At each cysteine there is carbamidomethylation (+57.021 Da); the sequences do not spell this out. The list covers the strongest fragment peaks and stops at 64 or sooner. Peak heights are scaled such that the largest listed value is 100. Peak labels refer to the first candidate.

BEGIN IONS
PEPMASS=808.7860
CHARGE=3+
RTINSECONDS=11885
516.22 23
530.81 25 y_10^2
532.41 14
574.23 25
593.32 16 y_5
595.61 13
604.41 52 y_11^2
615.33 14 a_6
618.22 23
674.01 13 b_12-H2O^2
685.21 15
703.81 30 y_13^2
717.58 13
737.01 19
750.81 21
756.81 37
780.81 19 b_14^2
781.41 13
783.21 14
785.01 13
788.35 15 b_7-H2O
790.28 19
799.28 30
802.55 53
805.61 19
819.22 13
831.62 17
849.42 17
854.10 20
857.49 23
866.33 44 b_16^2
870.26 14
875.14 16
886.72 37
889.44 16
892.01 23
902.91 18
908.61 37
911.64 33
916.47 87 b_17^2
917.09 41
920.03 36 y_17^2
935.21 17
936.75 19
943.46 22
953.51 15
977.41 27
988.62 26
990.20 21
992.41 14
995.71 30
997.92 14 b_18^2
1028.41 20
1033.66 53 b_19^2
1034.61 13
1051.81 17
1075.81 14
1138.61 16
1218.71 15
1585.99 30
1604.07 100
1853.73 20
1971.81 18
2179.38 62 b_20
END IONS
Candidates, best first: {"TLEEIGYNVVVFPVAVTYAIAR": 0.90}
Modifications: none
Chemical formula: C114H178N26O32
Monoisotopic mass: 2423.3100 Da
Precursor error: +10.8 ppm
Bond coverage: 10 of 21
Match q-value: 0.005
From protein: 2-methylisocitrate lyase (dnm_064600, A0A975BSH6)
Species: Desulfonema magnum
Precursor neutral mass: 2423.336 Da
Stretches of unproven order: T1-I5, G6-V9, P13-V14, A15-V16, A21-R22

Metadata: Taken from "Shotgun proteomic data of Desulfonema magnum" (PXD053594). Origin (species): Desulfonema magnum str. Montpellier. Sample conditions: material: cells; medium: 3-phenylpropanoate; extract: whole-cell lysate, in-solution tryptic digest (shotgun). Digest: trypsin. Acquisition was done on Bruker Daltonics amaZon series. Expect fragment mass errors of up to 0.5 m/z.